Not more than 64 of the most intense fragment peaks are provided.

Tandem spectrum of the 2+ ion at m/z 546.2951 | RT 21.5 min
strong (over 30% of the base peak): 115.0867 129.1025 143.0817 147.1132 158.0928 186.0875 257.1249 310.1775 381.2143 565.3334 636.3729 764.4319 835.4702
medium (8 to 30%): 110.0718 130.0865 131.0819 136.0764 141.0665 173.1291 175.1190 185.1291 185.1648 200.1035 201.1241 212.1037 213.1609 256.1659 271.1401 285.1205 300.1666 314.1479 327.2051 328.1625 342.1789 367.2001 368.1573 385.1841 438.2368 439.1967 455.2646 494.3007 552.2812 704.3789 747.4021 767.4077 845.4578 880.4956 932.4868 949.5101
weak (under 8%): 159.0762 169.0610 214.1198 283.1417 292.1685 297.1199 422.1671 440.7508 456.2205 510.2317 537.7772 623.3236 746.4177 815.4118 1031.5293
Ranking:
  AANAQAALAYK (99%)
PTMs: none
Formula: C48H78N14O15
Calculated monoisotopic mass: 1090.5771 Da
Explained intensity: 76%
Bond coverage: 9 of 10
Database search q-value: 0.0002
Observed mass: 1090.576 Da
Order not fixed by the main ion series: none
Labelled peaks: 115.0867 = a2, 636.3729 = y6, 143.0817 = b2, 257.1249 = b3, 310.1775 = y2, 147.1132 = y1, 381.2143 = y3, 186.0875 = AN internal, 129.1025 = y1-H2O, 764.4319 = y7, 158.0928 = AN-CO internal, 565.3334 = y5, 835.4702 = y8, 747.4021 = y7-NH3, 494.3007 = y4, 328.1625 = b4, 256.1659 = AAL internal, 136.0764 = imm(Y), 130.0865 = y1-NH3, 949.5101 = y9, 271.1401 = AQA internal, 327.2051 = AALA internal, 314.1479 = NAQ internal, 200.1035 = AQ internal, 439.1967 = b5-NH3, 185.1291 = AL internal, 342.1789 = AQAA internal, 932.4868 = y9-NH3, 385.1841 = ANAQ internal, 300.1666 = a4, 456.2205 = b5, 510.2317 = b6-NH3, 292.1685 = y2-H2O

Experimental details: Protease: trypsin. The method of fragmentation was HCD.